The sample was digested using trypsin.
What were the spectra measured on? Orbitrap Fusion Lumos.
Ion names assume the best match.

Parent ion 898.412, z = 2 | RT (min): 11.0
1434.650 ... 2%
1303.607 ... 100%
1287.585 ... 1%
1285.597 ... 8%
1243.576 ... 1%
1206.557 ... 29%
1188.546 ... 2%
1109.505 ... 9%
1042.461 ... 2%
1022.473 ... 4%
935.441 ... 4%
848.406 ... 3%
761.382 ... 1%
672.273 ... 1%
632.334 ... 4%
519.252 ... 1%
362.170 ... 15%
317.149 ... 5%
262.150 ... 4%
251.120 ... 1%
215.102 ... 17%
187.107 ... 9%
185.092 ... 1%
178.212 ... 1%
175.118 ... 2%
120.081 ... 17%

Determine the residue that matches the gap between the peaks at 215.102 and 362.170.
Delta = 147.068; match: phenylalanine (F) (residue mass 147.068).

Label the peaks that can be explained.
m/z 175.118: y1 +R
m/z 262.150: y2 +S
m/z 519.252: y4 +QE
m/z 632.334: y5 +L
m/z 761.382: y6 +E
m/z 848.406: y7 +S
m/z 935.441: y8 +S
m/z 1022.473: y9 +S
m/z 1109.505: y10 +S
m/z 1206.557: y11 +P
m/z 1303.607: y12 +P
m/z 1434.650: y13 +M
m/z 215.102: b2 +DV
m/z 362.170: b3 +F
m/z 1188.546: y11-H2O
m/z 1285.597: y12-H2O
m/z 187.107: a2
m/z 185.092: int PS
m/z 120.081: imm. F

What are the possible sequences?
- DVFMPPSSSSELQESR [very strong]